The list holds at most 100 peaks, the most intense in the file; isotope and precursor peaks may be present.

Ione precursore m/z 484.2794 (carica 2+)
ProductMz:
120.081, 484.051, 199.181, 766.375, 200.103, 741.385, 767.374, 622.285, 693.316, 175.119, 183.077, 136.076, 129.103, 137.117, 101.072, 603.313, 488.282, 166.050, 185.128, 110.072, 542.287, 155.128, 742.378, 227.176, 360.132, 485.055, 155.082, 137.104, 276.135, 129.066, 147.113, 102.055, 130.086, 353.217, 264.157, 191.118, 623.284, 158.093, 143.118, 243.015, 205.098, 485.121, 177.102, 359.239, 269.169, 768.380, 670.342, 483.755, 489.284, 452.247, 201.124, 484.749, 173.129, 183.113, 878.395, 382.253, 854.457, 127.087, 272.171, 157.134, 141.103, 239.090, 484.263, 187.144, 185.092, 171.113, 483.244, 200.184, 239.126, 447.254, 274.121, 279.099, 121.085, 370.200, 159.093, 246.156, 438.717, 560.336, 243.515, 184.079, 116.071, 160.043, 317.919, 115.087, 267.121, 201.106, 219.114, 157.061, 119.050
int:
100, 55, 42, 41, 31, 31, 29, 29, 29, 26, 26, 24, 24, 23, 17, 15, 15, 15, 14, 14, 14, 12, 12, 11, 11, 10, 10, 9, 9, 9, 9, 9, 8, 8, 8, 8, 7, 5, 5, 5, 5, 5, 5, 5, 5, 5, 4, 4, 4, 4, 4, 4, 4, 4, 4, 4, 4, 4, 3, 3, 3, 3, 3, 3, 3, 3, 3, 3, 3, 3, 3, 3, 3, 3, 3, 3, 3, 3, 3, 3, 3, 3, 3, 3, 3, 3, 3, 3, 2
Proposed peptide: IIAQC[+57.0215]LNK[+8.0142]
Confidence: strong, 95%
Modified residues: carbamidomethylation on C5 and a heavy SILAC label on K8
Formula: C35[13C]6H74N10[15N]2O12S
Calculated mass: 966.5412 Da
Mass error: +3.2 ppm
Explained intensity: 18%
Bonds covered: 7 of 7
Source protein: NADH dehydrogenase [ubiquinone] iron-sulfur protein 2, mitochondrial (NDUFS2, O75306)
Residues whose order the peaks leave open: none
Peak annotations: 199.181 = a(2), 741.385 = y(6), 137.117 = y(1)-H2O, 101.072 = immonium Q, 542.287 = y(4), 155.128 = y(1), 227.176 = b(2), 269.169 = y(2), 670.342 = y(5), 382.253 = y(3), 854.457 = y(7), 200.184 = a(2) isotope

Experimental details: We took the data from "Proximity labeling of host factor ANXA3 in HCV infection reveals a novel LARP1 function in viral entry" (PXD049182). The study looks for host proteins near annexin A3 (ANXA3) in hepatitis C virus-infected hepatoma cells, using BioID2 proximity labeling with SILAC quantification. ANXA3-BioID2 or BioID2-only cells, HCV-infected or uninfected, were biotin-labeled. Sample conditions: organism: Homo sapiens; hepatitis C virus; strain: Huh7.5; material: cell lysate streptavidin pull-down; extract: biotinylated proteins, streptavidin enrichment, in-gel trypsin digest. enzyme=trypsin. Fragment spectra were generated by HCD and measured on Q Exactive.